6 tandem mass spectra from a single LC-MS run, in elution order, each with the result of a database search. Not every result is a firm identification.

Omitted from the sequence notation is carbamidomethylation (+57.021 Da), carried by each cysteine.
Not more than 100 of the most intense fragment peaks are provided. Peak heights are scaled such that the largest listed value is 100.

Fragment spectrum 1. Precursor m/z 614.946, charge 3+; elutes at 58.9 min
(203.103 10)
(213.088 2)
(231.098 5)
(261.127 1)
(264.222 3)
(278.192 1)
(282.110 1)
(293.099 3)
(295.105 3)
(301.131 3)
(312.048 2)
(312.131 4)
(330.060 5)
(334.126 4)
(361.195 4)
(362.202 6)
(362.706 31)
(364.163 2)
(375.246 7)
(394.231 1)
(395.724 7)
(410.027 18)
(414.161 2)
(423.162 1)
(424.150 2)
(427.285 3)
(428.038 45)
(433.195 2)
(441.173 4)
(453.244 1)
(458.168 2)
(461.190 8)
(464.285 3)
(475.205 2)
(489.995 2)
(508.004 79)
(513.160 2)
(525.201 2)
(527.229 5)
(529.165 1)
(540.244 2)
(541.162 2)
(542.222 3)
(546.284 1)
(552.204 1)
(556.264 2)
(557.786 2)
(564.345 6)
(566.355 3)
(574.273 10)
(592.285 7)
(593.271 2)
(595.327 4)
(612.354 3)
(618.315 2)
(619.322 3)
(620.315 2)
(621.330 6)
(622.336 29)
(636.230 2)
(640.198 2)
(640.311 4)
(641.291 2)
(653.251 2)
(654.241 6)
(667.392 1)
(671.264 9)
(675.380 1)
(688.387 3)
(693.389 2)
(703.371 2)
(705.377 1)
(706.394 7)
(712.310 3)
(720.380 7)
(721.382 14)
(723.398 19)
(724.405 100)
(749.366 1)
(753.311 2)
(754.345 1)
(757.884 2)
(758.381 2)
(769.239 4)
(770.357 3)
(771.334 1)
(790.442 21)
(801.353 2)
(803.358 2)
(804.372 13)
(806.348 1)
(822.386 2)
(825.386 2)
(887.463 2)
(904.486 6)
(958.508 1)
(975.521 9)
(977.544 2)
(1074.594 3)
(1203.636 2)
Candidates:
1. TES(+79.97)NQEVANPEHYIK(+4.03) (confidence 0.98)
Formula: C75H112[2H]4N21O31P | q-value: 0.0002 | Species: Homo sapiens
Assignments: 203.103 [a2], 213.088 [b2-H2O], 231.098 [b2], 264.222 [y2], 395.724 [y6++], 414.161 [b4-H3PO4], 427.285 [y3], 542.222 [b5-H3PO4], 564.345 [y4], 640.198 [b5], 671.264 [b6-H3PO4], 675.380 [y5-H2O], 693.389 [y5], 757.884 [y13-H3PO4++], 758.381 [y13-H3PO4++ iso1], 769.239 [b6], 790.442 [y6], 887.463 [y7-NH3], 904.486 [y7], 975.521 [y8], 1074.594 [y9], 1203.636 [y10]

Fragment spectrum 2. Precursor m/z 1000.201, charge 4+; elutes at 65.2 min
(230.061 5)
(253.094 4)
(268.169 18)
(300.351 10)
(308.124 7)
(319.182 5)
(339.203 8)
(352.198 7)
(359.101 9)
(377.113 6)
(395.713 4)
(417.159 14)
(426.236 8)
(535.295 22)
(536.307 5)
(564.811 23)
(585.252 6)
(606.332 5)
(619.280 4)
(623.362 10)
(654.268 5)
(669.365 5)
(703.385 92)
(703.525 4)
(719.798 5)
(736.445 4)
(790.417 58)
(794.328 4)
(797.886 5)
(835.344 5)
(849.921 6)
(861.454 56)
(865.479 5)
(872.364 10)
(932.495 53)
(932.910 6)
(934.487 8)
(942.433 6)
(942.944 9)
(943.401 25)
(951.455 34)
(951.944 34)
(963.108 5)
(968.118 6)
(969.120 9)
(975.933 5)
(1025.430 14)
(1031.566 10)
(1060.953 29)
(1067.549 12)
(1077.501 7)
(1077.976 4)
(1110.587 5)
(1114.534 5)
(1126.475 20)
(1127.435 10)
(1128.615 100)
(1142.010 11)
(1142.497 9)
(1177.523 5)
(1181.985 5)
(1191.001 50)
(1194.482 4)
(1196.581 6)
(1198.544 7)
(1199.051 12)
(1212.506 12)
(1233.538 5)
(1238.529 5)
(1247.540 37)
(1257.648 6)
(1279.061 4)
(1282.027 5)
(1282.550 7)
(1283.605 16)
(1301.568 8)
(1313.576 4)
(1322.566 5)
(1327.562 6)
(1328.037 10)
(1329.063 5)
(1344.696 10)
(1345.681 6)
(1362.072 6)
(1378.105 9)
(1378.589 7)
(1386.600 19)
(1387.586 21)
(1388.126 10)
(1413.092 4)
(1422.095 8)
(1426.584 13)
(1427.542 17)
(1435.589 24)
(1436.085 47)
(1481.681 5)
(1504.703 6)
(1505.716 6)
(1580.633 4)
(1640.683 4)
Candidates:
1. SR(+6.02)S(+79.97)PASAEAPGDSGER(+6.02)SEGEAMEICSEPVAASPAPAGER(+6.02) (confidence 0.90)
2. S(+79.97)R(+6.02)SPASAEAPGDSGER(+6.02)SEGEAMEICSEPVAASPAPAGER(+6.02) (confidence 0.05)
Formula: C138[13C]18H252N49O67PS2 | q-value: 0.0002 | Species: Homo sapiens
Assignments (top candidate): 319.182 [b3-H3PO4], 339.203 [internal PVAA], 352.198 [y7++], 359.101 [internal CSE-H2O], 377.113 [internal CSE], 395.713 [y8++], 417.159 [b3], 426.236 [internal PVAAS], 535.295 [y5], 564.811 [y12++], 585.252 [b5], 606.332 [y6], 654.268 [b6-H2O], 703.385 [y7], 790.417 [y8], 794.328 [b23+++], 861.454 [y9], 872.364 [b8], 932.495 [y10], 943.401 [b9], 1025.430 [b20++], 1031.566 [y11], 1060.953 [b21++], 1114.534 [b12-H3PO4], 1126.475 [b22++], 1128.615 [y12], 1142.010 [b23-H3PO4++], 1181.985 [b23-H2O++], 1191.001 [b23++], 1194.482 [b12-H2O], 1198.544 [b24-H3PO4++], 1199.051 [b24-H3PO4++ iso1], 1212.506 [b12], 1238.529 [b24-H2O++], 1247.540 [b24++], 1257.648 [y13], 1327.562 [b25++], 1344.696 [y14], 1362.072 [b26-H2O++], 1386.600 [b27-H3PO4++], 1426.584 [b27-H2O++], 1435.589 [b27++], 1436.085 [b27++ iso1], 1504.703 [y15], 1505.716 [y15 iso1]

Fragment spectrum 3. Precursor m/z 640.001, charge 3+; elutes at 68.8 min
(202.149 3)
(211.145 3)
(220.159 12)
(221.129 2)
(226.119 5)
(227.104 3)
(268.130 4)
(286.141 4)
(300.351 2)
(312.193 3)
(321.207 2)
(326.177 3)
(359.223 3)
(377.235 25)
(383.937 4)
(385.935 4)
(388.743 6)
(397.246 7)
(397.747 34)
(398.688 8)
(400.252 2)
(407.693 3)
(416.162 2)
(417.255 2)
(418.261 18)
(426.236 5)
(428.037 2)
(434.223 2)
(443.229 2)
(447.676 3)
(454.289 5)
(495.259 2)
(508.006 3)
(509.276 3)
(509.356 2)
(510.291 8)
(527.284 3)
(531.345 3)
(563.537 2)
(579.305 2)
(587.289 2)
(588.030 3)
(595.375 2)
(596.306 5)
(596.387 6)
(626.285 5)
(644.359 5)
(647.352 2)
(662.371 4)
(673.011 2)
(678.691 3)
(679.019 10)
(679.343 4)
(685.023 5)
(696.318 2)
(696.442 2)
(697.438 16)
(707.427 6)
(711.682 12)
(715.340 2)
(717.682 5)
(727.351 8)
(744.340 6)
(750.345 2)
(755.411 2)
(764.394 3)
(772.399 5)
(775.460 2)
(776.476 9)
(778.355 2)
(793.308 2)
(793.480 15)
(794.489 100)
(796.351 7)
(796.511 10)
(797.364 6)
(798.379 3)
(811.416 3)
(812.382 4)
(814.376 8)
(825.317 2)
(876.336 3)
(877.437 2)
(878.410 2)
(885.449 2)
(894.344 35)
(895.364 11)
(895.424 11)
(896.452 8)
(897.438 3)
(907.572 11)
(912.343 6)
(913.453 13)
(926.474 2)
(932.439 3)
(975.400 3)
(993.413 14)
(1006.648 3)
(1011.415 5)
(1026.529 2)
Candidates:
1. TPLSQS(+79.97)MSVLPTSK(+4.03)PEK(+4.03) (confidence 0.80)
2. TPLS(+79.97)QSMSVLPTSK(+4.03)PEK(+4.03) (confidence 0.05)
3. T(+79.97)PLSQSMSVLPTSK(+4.03)PEK(+4.03) (confidence 0.05)
Species: Homo sapiens
Assignments (top candidate): 202.149 [internal SK(+4.03)-H2O], 211.145 [internal PL], 220.159 [internal SK(+4.03)], 227.104 [internal PE], 268.130 [internal PTS-H2O], 286.141 [internal PTS], 312.193 [b3], 321.207 [internal TSK(+4.03)], 359.223 [y3-H2O], 377.235 [y3], 388.743 [y7-H2O++], 397.246 [internal SVLP], 397.747 [y7++], 418.261 [internal PTSK(+4.03)], 426.236 [internal PLSQ], 454.289 [y8++], 509.276 [b5-H2O], 509.356 [y4], 527.284 [b5], 596.306 [b6-H3PO4], 596.387 [y5], 644.359 [internal PTSK(+4.03)PE], 697.438 [y6], 727.351 [b7-H3PO4], 776.476 [y7-H2O], 794.489 [y7], 814.376 [b8-H3PO4], 825.317 [b7], 894.344 [b8-H2O], 907.572 [y8], 913.453 [b9-H3PO4], 993.413 [b9-H2O], 1006.648 [y9], 1011.415 [b9], 1026.529 [b10-H3PO4]

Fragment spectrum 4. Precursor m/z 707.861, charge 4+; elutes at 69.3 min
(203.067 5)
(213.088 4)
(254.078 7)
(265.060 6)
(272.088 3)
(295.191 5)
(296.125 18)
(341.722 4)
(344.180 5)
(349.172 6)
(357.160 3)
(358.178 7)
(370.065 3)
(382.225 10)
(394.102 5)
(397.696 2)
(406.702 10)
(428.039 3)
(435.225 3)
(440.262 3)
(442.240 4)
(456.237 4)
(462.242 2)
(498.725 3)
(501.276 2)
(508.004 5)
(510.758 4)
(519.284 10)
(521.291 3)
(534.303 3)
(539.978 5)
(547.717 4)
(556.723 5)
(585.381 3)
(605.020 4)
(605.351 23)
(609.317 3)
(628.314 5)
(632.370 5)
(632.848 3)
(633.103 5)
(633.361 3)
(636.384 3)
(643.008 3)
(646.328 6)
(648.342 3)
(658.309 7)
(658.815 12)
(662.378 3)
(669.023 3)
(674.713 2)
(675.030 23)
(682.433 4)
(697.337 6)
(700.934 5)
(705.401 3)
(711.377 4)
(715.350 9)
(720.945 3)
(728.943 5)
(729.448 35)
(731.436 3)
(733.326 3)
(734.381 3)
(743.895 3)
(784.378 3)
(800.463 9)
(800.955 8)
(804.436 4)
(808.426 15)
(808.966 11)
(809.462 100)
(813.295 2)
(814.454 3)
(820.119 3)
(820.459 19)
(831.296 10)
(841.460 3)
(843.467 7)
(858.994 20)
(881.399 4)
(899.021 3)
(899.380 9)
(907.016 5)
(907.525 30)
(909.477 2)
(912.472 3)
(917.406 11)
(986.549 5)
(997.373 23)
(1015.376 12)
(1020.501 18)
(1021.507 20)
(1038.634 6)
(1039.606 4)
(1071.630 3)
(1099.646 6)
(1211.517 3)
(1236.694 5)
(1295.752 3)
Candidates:
1. DSS(+79.97)PSR(+6.02)DPSPVCGSLR(+6.02)PPIVIHSSGK(+4.03) (confidence 0.90)
Formula: C103[13C]12H187[2H]4N36O42PS | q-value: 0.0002 | Species: Homo sapiens
Assignments: 203.067 [b2], 213.088 [internal DP], 265.060 [internal S(+79.97)P], 272.088 [b3-H3PO4], 295.191 [y3], 357.160 [internal PVC], 370.065 [b3], 382.225 [y4], 462.242 [internal PSR(+6.02)D], 501.276 [y5-H2O], 519.284 [y5], 539.978 [y15+++], 547.717 [b10-H2O++], 556.723 [b10++], 605.351 [y17+++], 632.370 [y6], 646.328 [internal PSR(+6.02)DPS], 700.934 [y13++], 729.448 [y14++], 731.436 [y7], 733.326 [b7-H3PO4], 800.463 [y15-H2O++], 800.955 [y15-NH3++], 809.462 [y15++], 813.295 [b7-H2O], 820.459 [y23+++], 831.296 [b7], 858.994 [y16++], 907.525 [y17++], 917.406 [b9-H3PO4], 997.373 [b9-H2O], 1015.376 [b9], 1038.634 [y10], 1211.517 [b11]

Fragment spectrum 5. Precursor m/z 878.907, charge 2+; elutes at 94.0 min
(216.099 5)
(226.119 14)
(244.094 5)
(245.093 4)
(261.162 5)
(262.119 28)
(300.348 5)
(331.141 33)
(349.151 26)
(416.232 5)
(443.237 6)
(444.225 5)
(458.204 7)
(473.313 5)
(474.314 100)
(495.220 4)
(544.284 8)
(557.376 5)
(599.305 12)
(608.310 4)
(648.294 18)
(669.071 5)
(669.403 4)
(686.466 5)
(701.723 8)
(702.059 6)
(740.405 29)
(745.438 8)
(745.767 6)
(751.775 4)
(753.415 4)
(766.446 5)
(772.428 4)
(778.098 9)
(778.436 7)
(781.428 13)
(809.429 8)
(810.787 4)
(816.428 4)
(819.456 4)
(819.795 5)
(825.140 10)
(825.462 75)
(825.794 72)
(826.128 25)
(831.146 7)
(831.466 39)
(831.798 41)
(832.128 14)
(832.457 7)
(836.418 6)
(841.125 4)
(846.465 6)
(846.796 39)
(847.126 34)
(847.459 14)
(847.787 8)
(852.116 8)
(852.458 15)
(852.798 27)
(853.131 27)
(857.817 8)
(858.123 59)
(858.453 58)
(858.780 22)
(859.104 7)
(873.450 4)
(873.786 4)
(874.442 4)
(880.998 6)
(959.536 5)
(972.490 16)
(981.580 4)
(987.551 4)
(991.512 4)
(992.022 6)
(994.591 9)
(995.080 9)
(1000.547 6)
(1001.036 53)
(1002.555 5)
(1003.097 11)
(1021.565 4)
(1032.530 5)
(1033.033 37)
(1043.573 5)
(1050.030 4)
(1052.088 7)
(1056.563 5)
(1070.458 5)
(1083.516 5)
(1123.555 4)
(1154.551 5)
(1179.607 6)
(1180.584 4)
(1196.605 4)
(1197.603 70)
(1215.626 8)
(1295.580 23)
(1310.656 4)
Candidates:
1. FNSLPQYS(+79.97)PVTFDR(+6.02) (confidence 0.99)
Formula: C71[13C]6H112N19O26P | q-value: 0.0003 | Species: Homo sapiens
Assignments: 245.093 [b2-NH3], 262.119 [b2], 331.141 [b3-H2O], 349.151 [b3], 443.237 [y3], 444.225 [b4-H2O], 544.284 [y4], 599.305 [y10-H3PO4++], 648.294 [y10++], 740.405 [y6], 809.429 [y7-H3PO4], 972.490 [y8-H3PO4], 1070.458 [y8], 1197.603 [y10-H3PO4], 1295.580 [y10]

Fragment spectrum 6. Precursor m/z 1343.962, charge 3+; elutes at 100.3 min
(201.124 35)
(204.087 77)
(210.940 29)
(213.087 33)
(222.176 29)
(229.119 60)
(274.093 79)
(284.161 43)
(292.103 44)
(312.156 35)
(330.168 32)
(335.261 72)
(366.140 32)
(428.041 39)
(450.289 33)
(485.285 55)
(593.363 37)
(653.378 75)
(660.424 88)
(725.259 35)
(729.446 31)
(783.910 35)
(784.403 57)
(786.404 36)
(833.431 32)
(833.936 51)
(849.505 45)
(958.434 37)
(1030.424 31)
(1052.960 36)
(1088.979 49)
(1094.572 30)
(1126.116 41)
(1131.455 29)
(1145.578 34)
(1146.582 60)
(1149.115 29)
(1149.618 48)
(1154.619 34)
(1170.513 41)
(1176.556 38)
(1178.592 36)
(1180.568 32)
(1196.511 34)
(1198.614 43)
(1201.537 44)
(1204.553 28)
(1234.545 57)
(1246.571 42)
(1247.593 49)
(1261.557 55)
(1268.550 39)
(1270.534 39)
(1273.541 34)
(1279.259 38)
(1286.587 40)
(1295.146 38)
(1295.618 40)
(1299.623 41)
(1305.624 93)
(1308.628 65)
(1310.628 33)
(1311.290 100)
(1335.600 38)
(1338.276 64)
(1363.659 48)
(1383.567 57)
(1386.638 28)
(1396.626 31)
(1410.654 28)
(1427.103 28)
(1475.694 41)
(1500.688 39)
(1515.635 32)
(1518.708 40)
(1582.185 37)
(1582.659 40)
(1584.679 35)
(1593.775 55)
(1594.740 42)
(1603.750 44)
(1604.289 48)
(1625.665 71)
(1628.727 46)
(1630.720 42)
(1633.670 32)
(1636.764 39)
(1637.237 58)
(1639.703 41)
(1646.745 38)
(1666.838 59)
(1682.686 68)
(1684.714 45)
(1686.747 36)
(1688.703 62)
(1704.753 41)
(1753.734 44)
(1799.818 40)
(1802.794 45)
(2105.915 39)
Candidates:
1. CSDAAGYPHATHDLEGPPLDAYSIQGQHTIS(+79.97)PLDLAK(+4.03) (confidence 0.85)
Formula: C172H258[2H]4N47O61PS | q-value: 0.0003 | Species: Homo sapiens
Assignments: 222.176 [y2], 335.261 [y3], 450.289 [y4], 660.424 [y6], 725.259 [b7], 729.446 [y7-H3PO4], 1030.424 [b10], 1052.960 [b20++], 1131.455 [b11], 1311.290 [parent-H3PO4+++], 1338.276 [parent-NH3+++], 1625.665 [b15], 1636.764 [b31-H3PO4++], 1682.686 [b16]

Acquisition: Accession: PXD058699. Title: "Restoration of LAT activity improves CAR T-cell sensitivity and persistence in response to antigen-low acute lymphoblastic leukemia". The biological source of the sample is Homo sapiens. The study asks why CD22BBz CAR T-cells respond poorly to antigen-low leukemia, using SILAC phosphoproteomics. CD22BBz CAR Jurkat cells were co-incubated for 15 minutes with NALM6 cells expressing wild-type or low CD22. Heavy and light CAR-Jurkat cells were mixed per replicate, with label-flip in two of four replicates. Recorded for this sample: strain: Jurkat (CD22BBz CAR clone) co-incubated with NALM6; material: cells; time: 15 min co-incubation; extract: phosphopeptides (TiO2 and Fe-NTA enrichment); fraction: high pH fraction 11. The sample was digested using trypsin. Instrument used: Q Exactive HF-X. Fragmentation used: HCD.